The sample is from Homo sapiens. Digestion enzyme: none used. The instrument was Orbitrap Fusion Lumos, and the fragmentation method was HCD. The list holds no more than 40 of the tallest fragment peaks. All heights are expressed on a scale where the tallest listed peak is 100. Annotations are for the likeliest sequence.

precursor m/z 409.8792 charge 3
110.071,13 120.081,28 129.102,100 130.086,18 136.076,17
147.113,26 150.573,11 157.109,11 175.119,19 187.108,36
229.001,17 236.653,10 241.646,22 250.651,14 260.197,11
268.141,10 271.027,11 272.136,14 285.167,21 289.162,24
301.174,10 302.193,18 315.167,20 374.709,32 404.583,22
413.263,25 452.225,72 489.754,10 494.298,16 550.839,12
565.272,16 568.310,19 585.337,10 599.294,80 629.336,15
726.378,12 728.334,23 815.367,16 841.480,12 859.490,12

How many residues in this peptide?
9 residues in total.

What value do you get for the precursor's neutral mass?
Mass (neutral) 1226.616 Da, computed as (m/z − 1.00728) × 3.

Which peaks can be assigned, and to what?
599.294,y4+
452.225,y3+
120.081,immonium F
413.263,b3+
289.162,y2+
728.334,y5+
241.646,b4-H2O++
285.167,b2+
175.119,y1+
136.076,immonium Y
815.367,y6+
629.336,b5+
250.651,b4++
272.136,y2-NH3+
157.109,y1-H2O+
268.141,b2-NH3+

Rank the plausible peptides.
{"RQKSEFYNR": "99%"}